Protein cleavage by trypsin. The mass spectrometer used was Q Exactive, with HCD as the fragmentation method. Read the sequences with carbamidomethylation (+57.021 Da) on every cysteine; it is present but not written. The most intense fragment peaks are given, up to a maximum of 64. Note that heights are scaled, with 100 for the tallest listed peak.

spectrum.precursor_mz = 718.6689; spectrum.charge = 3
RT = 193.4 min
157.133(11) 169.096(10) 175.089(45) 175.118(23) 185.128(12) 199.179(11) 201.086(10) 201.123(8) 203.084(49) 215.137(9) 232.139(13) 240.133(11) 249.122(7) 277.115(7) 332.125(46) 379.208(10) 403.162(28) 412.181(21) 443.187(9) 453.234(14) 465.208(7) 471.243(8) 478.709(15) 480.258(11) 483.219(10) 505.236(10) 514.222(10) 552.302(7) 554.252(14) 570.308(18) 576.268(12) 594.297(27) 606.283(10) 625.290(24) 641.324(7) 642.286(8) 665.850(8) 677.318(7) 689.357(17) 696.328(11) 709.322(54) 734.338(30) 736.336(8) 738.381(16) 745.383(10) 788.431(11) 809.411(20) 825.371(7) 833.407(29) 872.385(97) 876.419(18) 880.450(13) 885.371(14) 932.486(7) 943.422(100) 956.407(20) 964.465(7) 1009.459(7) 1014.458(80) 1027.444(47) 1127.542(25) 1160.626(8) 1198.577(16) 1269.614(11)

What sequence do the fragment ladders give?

Since the precursor at m/z 718.6689 has charge 3+, its neutral mass is 2152.985 Da.

y series (read from the C-terminus; start 19.018, water plus a proton):
y1 175.118: +156.100 = R
y2 232.139: +57.021 = G
y3 379.208: +147.069 = F
y4 480.258: +101.050 = T
y5 594.297: +114.039 = N
y6 709.322: +115.025 = tentatively D
y7 872.385: +163.063 = Y
y8 943.422: +71.037 = A
y9 1014.458: +71.036 = A
y10 1127.542: +113.084 = L/I
y11 1198.577: +71.035 = A
y12 1269.614: +71.037 = A
MH+ exceeds the last y ion by 884.38, corresponding to an open gap

b-ion ladder, read starting at the N-terminus, from a single proton (1.007):
b2 203.084: +202.077 = a gap (could be A + M, or D + S, or T + T, in either order)
b3 332.125: +129.041 = E
b4 403.162: +71.037 = A
b? 642.286: +239.124 = an open gap
b? 885.371: +243.085 = a gap (could be D + Q, or E + N, or G + W, in either order)
b? 956.407: +71.036 = A
b? 1027.444: +71.037 = A

What the steps support is (202.077 Da)EA(239.124 Da)(243.085 Da)AALAAY(115.025 Da)NTFGR; they leave the rest open. Each L may be isoleucine.

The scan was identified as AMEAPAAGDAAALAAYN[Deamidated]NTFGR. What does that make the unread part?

AM weighs 202.078, for the gap of 202.077.
PAA weighs 239.127, for the gap of 239.124.
GDA weighs 243.086, for the gap of 243.085.
N[Deamidated] weighs 115.027, for the gap of 115.025.
Calculated mass 2152.985 Da; observed 2152.985 Da.

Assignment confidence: 98%
Fragment ions: 157.13 is int AL-CO, 169.10 is int AP, 175.09 is a2, 175.12 is y1, 185.13 is int AL, 201.09 is int EA, 203.08 is b2, 232.14 is y2, 240.13 is int APA, 249.12 is int TF, 332.13 is b3, 379.21 is y3, 403.16 is b4, 412.18 is int PAAGD, 480.26 is y4, 483.22 is int PAAGDA, 594.30 is y5, 642.29 is b7, 709.32 is y6, 872.39 is y7, 876.42 is y18^2+, 885.37 is b10, 943.42 is y8, 956.41 is b11, 1014.46 is y9, 1027.44 is b12, 1127.54 is y10, 1198.58 is y11, 1269.61 is y12